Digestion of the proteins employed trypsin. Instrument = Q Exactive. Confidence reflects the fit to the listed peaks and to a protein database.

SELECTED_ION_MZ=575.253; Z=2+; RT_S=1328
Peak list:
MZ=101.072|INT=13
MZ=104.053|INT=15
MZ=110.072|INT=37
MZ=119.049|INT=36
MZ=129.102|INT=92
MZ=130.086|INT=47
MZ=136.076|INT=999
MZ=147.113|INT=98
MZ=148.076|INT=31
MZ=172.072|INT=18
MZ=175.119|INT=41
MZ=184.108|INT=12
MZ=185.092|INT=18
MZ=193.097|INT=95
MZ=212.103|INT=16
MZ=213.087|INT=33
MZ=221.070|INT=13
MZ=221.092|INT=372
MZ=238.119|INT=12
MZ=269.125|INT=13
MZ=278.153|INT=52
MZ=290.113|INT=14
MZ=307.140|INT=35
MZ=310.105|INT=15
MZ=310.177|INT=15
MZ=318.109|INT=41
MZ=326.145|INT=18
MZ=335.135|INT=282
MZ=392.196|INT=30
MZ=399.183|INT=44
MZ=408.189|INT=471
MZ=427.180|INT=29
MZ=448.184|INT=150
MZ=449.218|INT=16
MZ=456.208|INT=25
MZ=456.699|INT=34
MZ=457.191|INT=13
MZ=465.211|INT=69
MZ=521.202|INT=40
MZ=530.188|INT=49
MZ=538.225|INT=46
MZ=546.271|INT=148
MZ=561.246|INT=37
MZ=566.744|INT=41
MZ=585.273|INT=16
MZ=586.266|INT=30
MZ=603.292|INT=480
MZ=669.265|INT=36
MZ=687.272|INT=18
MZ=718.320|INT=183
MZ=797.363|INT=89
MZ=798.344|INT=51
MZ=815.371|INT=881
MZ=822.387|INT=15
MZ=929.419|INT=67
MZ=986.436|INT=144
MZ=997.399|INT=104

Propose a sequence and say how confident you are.
YGNPDGPGNMK, very high

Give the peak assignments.
147.113 [y1], 278.153 [y2], 392.196 [y3], 449.218 [y4], 546.271 [y5], 603.292 [y6], 718.320 [y7], 815.371 [y8], 408.189 [y8++], 929.419 [y9], 465.211 [y9++], 986.436 [y10], 221.092 [b2], 335.135 [b3], 129.102 [y1-H2O], 130.086 [y1-NH3], 586.266 [y6-NH3], 797.363 [y8-H2O], 798.344 [y8-NH3], 399.183 [y8-H2O++], 456.208 [y9-H2O++], 456.699 [y9-NH3++], 318.109 [b3-NH3], 530.188 [b5-NH3], 193.097 [a2], 307.140 [a3], 566.744 [prec-NH3++], 172.072 [internal-GN], 184.108 [internal-NP-CO], 185.092 [internal-PD-CO], 212.103 [internal-NP], 213.087 [internal-PD], 269.125 [internal-GNP], 326.145 [internal-GPGN], 538.225 [internal-PDGPGN], 104.053 [imm(M)], 136.076 [imm(Y)]

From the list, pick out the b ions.
b2 and b3.

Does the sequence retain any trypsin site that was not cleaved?
None.